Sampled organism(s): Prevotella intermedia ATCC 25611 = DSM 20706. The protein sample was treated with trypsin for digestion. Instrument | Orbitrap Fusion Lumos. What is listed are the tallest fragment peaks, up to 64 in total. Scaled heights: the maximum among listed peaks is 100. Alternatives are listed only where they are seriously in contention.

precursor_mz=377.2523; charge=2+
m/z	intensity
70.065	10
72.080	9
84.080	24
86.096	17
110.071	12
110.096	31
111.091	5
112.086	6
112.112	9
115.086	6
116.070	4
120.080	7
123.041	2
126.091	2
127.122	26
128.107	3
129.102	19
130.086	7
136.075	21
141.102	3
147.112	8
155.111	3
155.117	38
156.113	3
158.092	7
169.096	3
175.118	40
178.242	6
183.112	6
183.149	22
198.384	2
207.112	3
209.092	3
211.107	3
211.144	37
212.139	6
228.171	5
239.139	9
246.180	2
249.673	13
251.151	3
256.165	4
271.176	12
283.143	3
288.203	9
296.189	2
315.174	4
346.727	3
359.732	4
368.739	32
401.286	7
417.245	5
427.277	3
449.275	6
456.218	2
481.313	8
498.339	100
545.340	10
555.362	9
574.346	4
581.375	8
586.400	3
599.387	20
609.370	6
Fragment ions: -
Putative peptide: unidentified